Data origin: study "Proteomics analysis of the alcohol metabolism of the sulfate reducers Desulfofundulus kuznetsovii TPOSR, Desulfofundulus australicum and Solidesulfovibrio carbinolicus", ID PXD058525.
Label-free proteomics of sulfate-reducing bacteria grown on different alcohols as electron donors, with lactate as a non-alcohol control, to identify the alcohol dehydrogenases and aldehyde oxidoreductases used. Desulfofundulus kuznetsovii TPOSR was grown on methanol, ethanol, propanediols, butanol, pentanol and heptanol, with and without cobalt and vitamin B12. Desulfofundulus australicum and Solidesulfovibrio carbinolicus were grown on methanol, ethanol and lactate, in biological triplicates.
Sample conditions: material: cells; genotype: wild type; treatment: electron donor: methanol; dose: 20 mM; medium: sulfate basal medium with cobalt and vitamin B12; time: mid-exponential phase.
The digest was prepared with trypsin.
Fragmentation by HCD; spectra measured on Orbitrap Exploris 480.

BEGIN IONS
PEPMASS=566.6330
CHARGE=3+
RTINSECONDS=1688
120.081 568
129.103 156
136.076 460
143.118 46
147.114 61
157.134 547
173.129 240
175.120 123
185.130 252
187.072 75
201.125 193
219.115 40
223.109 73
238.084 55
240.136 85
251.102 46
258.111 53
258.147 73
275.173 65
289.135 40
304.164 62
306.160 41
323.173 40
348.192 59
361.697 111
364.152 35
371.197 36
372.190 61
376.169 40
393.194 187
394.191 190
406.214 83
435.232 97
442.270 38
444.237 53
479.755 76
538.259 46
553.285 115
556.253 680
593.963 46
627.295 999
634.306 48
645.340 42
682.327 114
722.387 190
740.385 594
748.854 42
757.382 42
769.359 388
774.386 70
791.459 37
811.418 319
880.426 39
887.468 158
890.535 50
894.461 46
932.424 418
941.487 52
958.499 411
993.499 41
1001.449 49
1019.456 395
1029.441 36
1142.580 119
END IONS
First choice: AIEKNPSFALAYSMR (confidence 99%)
Monoisotopic mass: 1696.8607 Da | Share of listed intensity explained: 61% | Backbone bonds with an ion: 10 of 14 | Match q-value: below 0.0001 | Neutral mass: 1696.877 Da | Order not shown by the fragments: A1-I2, E3-K4, P6-F8
Peak identities: immonium F = 120.081, immonium Y = 136.076, a2 = 157.134, y1 = 175.120, b2 = 185.130, internal-FA = 219.115, internal-YS-CO = 223.109, internal-EK-H2O = 240.136, internal-YS = 251.102, internal-EK = 258.147, y2-NH3 = 289.135, y2 = 306.160, internal-LAY = 348.192, b7-H2O^2+ = 361.697, internal-EKN = 372.190, y3-NH3 = 376.169, y3 = 393.194, y7^2+ = 406.214, b8-H2O^2+ = 435.232, b4 = 442.270, b8^2+ = 444.237, b9^2+ = 479.755, y4 = 556.253, y5 = 627.295, b7-H2O = 722.387, y13^2+ = 757.382, y7 = 811.418, b8 = 887.468, b9-NH3 = 941.487, b9 = 958.499, y10 = 1142.580
Apparently also in the isolation window: LSYSEFMQK, 2+, precursor 566.77. Ions: y1 = 147.114, b2 = 201.125, y2 = 275.173, y4 = 553.285, y5 = 682.327, y6 = 769.359, y7 = 932.424, y8 = 1019.456